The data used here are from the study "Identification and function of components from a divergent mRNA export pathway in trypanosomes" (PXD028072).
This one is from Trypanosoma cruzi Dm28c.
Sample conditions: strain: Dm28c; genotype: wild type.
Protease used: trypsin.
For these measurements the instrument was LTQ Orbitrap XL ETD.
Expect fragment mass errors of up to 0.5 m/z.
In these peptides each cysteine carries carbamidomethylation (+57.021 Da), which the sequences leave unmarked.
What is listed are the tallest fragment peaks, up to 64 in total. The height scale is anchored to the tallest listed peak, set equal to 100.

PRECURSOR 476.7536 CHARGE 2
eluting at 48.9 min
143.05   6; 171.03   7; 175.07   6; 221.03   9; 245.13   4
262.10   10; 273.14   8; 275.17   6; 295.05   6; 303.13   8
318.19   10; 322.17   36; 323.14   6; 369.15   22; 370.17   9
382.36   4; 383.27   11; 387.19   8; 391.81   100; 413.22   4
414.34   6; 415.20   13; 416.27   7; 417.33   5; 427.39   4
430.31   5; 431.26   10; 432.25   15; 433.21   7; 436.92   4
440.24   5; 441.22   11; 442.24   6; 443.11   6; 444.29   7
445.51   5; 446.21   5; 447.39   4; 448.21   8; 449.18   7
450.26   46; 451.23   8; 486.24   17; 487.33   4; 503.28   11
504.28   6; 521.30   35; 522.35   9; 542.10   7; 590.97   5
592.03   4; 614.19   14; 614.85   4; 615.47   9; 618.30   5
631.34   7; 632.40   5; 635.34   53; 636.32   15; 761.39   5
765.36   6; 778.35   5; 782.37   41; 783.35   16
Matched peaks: 175.07 (y1) | 322.17 (y2) | 450.26 (y3) | 521.30 (y4) | 635.34 (y5) | 782.37 (y6) | 391.81 (y6++) | 448.21 (y7++) | 171.03 (b2) | 318.19 (b3) | 503.28 (b5) | 631.34 (b6) | 778.35 (b7) | 618.30 (y5-NH3) | 765.36 (y6-NH3) | 415.20 (b4-NH3) | 486.24 (b5-NH3) | 761.39 (b7-NH3) | 143.05 (a2) | 432.25 (b4 or y3-H2O) | 451.23 (y3 isotope) | 487.33 (b5-NH3 isotope) | 522.35 (y4 isotope) | 636.32 (y5 isotope) | 783.35 (y6 isotope)
Candidate: GLFNAQFR
Posterior probability: 0.99
Other contenders: none close
Elemental formula: C44H65N13O11
Precursor error: -0.0 ppm
Bond coverage: 7 of 7
Protein: L-2-hydroxyglutarate dehydrogenase, mitochondrial (TCDM_03536, V5DK53)
Location: 221-228
Protein's organism: Trypanosoma cruzi
Precursor neutral mass: 951.493 Da
Order not shown by the fragments: none